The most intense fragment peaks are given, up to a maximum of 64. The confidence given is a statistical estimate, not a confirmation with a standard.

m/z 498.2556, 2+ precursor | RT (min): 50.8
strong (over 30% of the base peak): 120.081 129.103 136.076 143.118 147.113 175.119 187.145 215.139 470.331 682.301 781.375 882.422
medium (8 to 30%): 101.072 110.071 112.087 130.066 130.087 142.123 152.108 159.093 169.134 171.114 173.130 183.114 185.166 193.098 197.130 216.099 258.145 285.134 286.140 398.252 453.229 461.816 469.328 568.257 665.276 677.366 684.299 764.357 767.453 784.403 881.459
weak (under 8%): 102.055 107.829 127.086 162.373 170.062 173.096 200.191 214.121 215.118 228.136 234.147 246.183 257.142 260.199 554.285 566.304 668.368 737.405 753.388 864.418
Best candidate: LTVNDFMR
Reliability: confident
Other possibilities: none close
Modifications: none
Chemical formula: C43H70N12O13S
Theoretical neutral mass: 994.4906 Da
Error: +6.1 ppm
Bonds covered: 6 of 7
Protein: Mitochondrial aspartate-glutamate transporter AGC1 (AGC1, Q12482)
Location: 605-612
Precursor neutral mass: 994.497 Da
Residues the ladder does not order: F6-M7
Annotated peaks: 112.087 imm(R-NH3), 120.081 imm(F), 175.119 y1, 187.145 a2, 197.130 b2-H2O, 214.121 int(VN), 215.139 b2, 453.229 y3, 568.257 y4, 665.276 y5-NH3, 682.301 y5, 781.375 y6, 882.422 y7

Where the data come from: The origin of the sample is Saccharomyces cerevisiae. The sample: material: mitochondria; genotype: fmp40 deletion; method: Orbitrap Exploris 480, DDA positive mode. Protein cleavage by trypsin. Acquired with HCD fragmentation.